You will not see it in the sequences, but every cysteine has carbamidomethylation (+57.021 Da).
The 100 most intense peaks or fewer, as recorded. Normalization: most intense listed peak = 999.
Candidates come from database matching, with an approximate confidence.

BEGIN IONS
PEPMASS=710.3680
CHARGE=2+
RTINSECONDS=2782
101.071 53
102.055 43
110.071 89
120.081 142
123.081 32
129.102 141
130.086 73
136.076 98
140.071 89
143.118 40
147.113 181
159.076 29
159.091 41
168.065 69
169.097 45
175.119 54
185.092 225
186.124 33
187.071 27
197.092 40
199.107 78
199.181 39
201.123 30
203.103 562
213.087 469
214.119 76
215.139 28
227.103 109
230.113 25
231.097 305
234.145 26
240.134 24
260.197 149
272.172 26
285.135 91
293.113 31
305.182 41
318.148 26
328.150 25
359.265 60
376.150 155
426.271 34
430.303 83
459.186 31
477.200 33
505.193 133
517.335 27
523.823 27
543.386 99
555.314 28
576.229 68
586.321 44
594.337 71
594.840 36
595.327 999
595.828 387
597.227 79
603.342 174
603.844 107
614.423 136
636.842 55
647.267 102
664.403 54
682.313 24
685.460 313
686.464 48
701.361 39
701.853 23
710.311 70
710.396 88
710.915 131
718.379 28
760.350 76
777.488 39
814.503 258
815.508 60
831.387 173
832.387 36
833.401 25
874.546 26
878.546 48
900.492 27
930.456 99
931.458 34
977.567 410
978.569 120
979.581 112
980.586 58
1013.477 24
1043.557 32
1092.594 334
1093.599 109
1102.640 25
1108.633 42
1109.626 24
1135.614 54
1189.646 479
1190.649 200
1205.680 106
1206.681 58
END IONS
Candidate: TEPDYEAALAVLK
Probability correct: 99%
Elemental formula: C64H102N14O22
Theoretical neutral mass: 1418.7293 Da
Error: -5.5 ppm
Matched intensity: 67%
Order taken from the database: T1-E2
Matched peaks: 147.113 = y1, 260.197 = y2, 359.265 = y3, 430.303 = y4, 543.386 = y5, 614.423 = y6, 685.460 = y7, 814.503 = y8, 977.567 = y9, 1092.594 = y10, 1189.646 = y11, 595.327 = y11^2, 231.097 = b2, 328.150 = b3, 129.102 = y1-H2O, 130.086 = y1-NH3, 586.321 = y11-H2O^2, 213.087 = b2-H2O, 203.103 = a2, 701.361 = precursor-H2O^2, 701.853 = precursor-NH3^2, 199.107 = internal EP-CO, 227.103 = internal EP, 293.113 = internal YE, 376.150 = internal PDY, 505.193 = internal EPDY, 576.229 = internal PDYEA, 647.267 = internal PDYEAA, 102.055 = immonium E, 136.076 = immonium Y, 595.828 = y11^2 M+1, 686.464 = y7 M+1, 815.508 = y8 M+1, 978.569 = y9 M+1, 979.581 = y9 M+2, 980.586 = y9 M+3, 1093.599 = y10 M+1, 1190.649 = y11 M+1

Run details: Proteins were digested with trypsin. These are HCD spectra acquired on Orbitrap Exploris 480.